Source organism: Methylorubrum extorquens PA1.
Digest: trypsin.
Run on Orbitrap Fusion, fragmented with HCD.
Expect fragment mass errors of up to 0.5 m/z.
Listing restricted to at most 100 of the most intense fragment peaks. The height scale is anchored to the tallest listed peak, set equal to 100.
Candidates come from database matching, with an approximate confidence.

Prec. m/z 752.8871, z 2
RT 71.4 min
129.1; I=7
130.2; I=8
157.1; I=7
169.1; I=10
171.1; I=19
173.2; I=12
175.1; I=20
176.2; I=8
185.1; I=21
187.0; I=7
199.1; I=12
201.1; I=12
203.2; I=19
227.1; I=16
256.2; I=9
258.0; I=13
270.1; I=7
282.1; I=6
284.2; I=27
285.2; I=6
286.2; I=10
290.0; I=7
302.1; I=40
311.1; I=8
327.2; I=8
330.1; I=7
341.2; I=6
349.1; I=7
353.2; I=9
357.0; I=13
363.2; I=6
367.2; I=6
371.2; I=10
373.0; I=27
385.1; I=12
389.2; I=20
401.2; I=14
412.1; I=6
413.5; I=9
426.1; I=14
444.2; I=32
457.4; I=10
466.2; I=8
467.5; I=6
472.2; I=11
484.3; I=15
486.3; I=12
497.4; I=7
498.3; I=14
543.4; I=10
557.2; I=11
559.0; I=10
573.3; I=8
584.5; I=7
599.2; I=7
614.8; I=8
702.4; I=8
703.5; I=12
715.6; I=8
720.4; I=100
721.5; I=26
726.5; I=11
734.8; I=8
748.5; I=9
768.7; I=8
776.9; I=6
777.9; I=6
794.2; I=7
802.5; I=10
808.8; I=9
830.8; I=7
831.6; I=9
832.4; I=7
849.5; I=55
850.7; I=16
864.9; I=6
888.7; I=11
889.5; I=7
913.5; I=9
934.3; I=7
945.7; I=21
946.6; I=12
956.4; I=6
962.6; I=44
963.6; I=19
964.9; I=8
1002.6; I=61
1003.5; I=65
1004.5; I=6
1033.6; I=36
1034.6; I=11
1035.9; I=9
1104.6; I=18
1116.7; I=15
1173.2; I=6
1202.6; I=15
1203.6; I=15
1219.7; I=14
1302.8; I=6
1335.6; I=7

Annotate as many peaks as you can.
y1 +R: 175.1
y3 +TS: 363.2
y6 +PLF: 720.4
y7 +E: 849.5
y8 +L: 962.6
y9 +A: 1033.6
y10 +A: 1104.6
y11 +D: 1219.7
y13²⁺ +AD: 703.5
b2 +VA: 171.1
b3 +D: 286.2
b4 +D: 401.2
b5 +A: 472.2
b6 +A: 543.4
y1-H2O: 157.1
y6-H2O: 702.4
y11-NH3: 1202.6
a5: 444.2
a13: 1302.8
y6 M+1: 721.5
y7 M+1: 850.7
y8 M+1: 963.6
y9 M+1: 1034.6

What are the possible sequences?
VADDAALEPLFTSR, 99%